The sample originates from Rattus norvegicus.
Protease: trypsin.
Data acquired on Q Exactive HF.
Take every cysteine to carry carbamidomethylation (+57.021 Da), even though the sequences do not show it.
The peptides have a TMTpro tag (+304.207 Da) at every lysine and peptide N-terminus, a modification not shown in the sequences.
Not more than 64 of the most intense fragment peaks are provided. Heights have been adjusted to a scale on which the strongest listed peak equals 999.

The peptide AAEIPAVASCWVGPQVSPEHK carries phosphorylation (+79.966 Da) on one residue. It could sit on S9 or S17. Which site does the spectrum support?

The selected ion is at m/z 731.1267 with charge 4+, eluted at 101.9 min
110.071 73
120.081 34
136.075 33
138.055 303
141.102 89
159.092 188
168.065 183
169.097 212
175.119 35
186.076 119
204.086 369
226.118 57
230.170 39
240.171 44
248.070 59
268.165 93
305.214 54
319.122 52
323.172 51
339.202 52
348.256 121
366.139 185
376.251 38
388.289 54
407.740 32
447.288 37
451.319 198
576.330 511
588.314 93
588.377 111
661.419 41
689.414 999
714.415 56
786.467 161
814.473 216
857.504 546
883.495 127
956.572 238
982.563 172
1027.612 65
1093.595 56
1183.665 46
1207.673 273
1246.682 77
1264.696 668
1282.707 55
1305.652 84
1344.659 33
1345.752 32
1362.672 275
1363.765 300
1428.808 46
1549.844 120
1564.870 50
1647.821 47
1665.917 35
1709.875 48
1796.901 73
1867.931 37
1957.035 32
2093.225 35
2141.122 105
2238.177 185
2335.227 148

Site: S17. Peptide: AAEIPAVASCWVGPQVS(+79.97)PEHK. On the basis of y_8 at 1305.652, y_9 at 1362.672 and y_11 at 1647.821, the site that fits is S17, not S9.

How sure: 99%
Ions assigned: 110.071 (imm H); 141.102 (internal-PA-CO); 159.092 (imm W); 169.097 (internal-PA); 226.118 (internal-PQ); 248.070 (internal-SC); 268.165 (internal-PAV); 305.214 (intact tag); 339.202 (internal-PAVA); 348.256 (a_1); 376.251 (b_1); 407.740 (y_4++); 447.288 (b_2); 451.319 (y_1); 576.330 (b_3); 588.377 (y_2); 661.419 (a_4); 689.414 (b_4); 786.467 (b_5); 814.473 (y_4); 857.504 (b_6); 883.495 (y_5-H3PO4); 956.572 (b_7); 982.563 (y_6-H3PO4); 1027.612 (b_8); 1207.673 (y_8-H3PO4); 1264.696 (y_9-H3PO4); 1305.652 (y_8); 1344.659 (y_9-H2O); 1362.672 (y_9); 1363.765 (y_10-H3PO4); 1549.844 (y_11-H3PO4); 1647.821 (y_11); 1709.875 (y_12-H3PO4); 1796.901 (y_13-H3PO4); 1867.931 (y_14-H3PO4)